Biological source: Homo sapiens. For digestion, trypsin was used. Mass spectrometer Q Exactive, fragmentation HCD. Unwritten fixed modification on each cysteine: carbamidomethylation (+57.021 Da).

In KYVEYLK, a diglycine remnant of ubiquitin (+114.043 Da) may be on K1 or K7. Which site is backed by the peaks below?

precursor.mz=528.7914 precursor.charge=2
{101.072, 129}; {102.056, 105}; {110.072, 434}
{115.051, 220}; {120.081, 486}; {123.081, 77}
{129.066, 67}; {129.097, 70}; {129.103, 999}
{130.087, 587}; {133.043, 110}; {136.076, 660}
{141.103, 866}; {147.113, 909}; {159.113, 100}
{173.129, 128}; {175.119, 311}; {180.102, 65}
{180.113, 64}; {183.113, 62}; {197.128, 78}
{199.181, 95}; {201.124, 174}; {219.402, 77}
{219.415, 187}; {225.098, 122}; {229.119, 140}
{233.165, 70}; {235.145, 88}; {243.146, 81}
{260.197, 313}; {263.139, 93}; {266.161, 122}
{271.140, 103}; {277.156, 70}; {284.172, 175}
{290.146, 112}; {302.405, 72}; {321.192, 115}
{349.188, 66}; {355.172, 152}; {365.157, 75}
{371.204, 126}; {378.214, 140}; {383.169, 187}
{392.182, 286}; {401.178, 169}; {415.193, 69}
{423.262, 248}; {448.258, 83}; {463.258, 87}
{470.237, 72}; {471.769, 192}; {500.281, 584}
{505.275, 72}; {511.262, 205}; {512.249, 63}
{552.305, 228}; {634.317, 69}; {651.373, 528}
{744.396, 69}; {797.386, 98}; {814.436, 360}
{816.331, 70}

It is K1, and not K7, that fits y1 at 147.113, y5 at 651.373 and y6 at 814.436. Site assignment: K1 (K[GG]YVEYLK).

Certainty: high, 99%
Peak assignments: 102.06 -> imm(E), 129.10 -> y1-H2O, 130.09 -> y1-NH3, 136.08 -> imm(Y), 147.11 -> y1, 260.20 -> y2, 378.21 -> a2, 392.18 -> int(YVE), 423.26 -> y3, 505.28 -> b3, 552.31 -> y4, 634.32 -> b4, 651.37 -> y5, 797.39 -> b5, 814.44 -> y6